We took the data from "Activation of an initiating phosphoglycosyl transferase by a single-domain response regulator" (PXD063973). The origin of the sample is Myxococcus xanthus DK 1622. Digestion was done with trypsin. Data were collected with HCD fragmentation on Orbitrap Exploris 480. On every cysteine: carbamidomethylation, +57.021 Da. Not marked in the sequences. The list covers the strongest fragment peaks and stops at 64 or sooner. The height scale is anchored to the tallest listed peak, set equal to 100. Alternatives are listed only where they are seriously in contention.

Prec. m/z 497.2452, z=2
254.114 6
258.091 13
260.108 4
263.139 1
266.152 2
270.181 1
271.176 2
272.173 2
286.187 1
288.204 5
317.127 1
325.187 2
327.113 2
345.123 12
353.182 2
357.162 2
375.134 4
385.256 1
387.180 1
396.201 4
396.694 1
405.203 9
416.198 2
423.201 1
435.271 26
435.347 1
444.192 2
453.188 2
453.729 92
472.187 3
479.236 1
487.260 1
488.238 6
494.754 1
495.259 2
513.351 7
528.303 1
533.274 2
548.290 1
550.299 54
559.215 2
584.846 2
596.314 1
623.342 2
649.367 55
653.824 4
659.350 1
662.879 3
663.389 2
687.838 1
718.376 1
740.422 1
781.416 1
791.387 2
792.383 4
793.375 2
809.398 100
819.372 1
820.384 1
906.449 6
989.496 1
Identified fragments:
m/z 288.204: y2 +LR
m/z 435.271: y3 +F
m/z 550.299: y4 +D
m/z 649.367: y5 +V
m/z 325.187: y5++
m/z 809.398: y6 +C
m/z 405.203: y6++
m/z 906.449: y7 +P
m/z 453.729: y7++
m/z 345.123: b3 +SPC
m/z 444.192: b4 +V
m/z 559.215: b5 +D
m/z 819.372: b7 +FL
m/z 271.176: y2-NH3
m/z 533.274: y4-NH3
m/z 791.387: y6-H2O
m/z 396.201: y6-H2O++
m/z 396.694: y6-NH3++
m/z 327.113: b3-H2O
m/z 317.127: a3
m/z 416.198: a4
m/z 488.238: parent-H2O++
m/z 258.091: int(PC)
m/z 260.108: int(CV)
m/z 357.162: int(PCV)
m/z 375.134: int(CVD)
m/z 472.187: int(PCVD)
Putative IDs:
1. SPCVDFLR [high]
PTMs: only the fixed ones
Molecular formula: C43H68N12O13S
Calculated mass: 992.4750 Da
Mass error: +0.9 ppm
Matched intensity: 86%
Backbone bonds with an ion: 7 of 7
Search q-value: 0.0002
Protein match: Conserved domain protein (MXAN_6460, Q1CYE0)
Location: 35-42
Termini: one end was not made by the enzyme
Stretches of unproven order: none